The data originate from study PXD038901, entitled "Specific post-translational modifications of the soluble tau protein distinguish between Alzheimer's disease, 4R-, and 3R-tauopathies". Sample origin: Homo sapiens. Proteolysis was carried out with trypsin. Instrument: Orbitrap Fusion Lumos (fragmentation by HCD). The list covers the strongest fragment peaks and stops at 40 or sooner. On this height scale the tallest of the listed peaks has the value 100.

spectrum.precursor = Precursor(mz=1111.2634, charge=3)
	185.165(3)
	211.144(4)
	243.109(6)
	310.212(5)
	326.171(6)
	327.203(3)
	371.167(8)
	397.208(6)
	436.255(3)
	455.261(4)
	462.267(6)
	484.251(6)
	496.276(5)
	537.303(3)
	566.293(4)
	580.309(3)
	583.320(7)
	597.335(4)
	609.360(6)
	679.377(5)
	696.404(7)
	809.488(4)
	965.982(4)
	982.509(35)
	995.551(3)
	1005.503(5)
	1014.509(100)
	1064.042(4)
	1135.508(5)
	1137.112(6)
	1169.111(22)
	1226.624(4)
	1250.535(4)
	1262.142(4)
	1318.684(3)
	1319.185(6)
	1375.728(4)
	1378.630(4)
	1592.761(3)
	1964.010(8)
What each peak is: y4 at 462.267; y9 at 1135.508; y10 +D at 1250.535; y11 +K at 1378.630; y13 +TI at 1592.761; y16^2 +PQL at 965.982; y17^2 +P at 1014.509; y18^2 +V at 1064.042; y20^2 +PL at 1169.111; y21^2 +D at 1226.624; y22^2 +A at 1262.142; y23^2 +L at 1318.684; b3 +LVN at 327.203; b4 +Q at 455.261; b5 +Q at 583.320; b6 +L at 696.404; b7 +L at 809.488; b9 +AD at 995.551; y17-CH4SO at 1964.010; y17-CH4SO^2 at 982.509; y17-H2O^2 at 1005.503; y20-CH4SO^2 at 1137.112; b5-NH3 at 566.293; b6-NH3 at 679.377; a2 at 185.165; PL internal at 211.144; NQ internal at 243.109; PLV internal at 310.212; DPL internal at 326.171; NQQ internal at 371.167; LADP internal at 397.208; PPQL internal at 436.255; NQQL internal at 484.251; PPQLT internal at 537.303; y23^2 iso1 at 1319.185
Candidates:
* LVNQQLLADPLVPPQLTIKDFYM[Oxidation]TDSISR [very high, 99%]
Molecular formula: C150H243N37O46S | Precursor mass error: +4.5 ppm | Explained intensity: 94% | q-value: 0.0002 | Protein: NADH-ubiquinone oxidoreductase 75 kDa subunit, mitochondrial (NDUFS1, P28331) | Position in protein: 674-702 | Taxon: Homo sapiens | Stretches of unproven order: L1-N3, P10-L11, P14-L16, T17-I18, F21-D25, S26-R29